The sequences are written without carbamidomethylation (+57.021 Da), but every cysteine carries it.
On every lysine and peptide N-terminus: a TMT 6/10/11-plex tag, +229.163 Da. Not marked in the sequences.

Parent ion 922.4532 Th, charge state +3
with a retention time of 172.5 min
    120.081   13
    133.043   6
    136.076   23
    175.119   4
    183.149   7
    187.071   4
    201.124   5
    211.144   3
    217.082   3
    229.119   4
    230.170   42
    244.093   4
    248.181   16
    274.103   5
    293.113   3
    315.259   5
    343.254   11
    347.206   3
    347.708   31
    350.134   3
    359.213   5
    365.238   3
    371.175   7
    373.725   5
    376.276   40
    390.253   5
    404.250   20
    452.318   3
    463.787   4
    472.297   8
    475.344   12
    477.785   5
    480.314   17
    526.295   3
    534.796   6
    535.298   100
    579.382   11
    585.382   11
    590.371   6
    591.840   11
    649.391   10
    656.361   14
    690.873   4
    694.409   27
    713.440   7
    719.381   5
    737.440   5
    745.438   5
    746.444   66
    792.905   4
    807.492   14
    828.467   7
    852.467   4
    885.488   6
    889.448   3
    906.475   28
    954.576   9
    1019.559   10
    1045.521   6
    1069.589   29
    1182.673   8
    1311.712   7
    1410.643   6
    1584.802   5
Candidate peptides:
1) ELLQDGCYSDFLNEDFDVK [near certain, 99%]
Modifications: only the fixed ones; Chemical formula: C117[13C]8H187N25[15N]2O41S; Calculated mass: 2764.3308 Da; Share of listed intensity explained: 27%; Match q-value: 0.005; Source protein: Conserved oligomeric Golgi complex subunit 5 (COG5, Q9UP83); Species: Homo sapiens; Order not shown by the fragments: Y8-D10, F11-E14
Explained peaks:
  120.08 Imm-F
  133.04 Imm-C(cam)
  136.08 Imm-Y
  230.17 cleaved tag
  350.13 internal-SDF
  359.21 b1
  376.28 y1
  472.30 b2
  475.34 y2
  585.38 b3
  590.37 y3
  713.44 b4
  737.44 y4
  828.47 b5
  852.47 y5
  885.49 b6
  1045.52 b7
  1410.64 b10

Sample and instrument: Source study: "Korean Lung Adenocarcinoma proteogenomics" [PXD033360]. The sample was taken from Homo sapiens. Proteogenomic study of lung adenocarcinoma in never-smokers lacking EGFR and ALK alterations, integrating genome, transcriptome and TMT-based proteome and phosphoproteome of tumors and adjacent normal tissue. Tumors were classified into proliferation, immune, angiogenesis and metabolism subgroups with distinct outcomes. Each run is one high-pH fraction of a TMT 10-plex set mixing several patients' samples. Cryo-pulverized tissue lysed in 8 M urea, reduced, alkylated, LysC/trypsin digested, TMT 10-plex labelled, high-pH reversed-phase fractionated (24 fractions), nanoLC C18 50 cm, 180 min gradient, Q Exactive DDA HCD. For digestion, trypsin was used. Acquired on Q Exactive with HCD.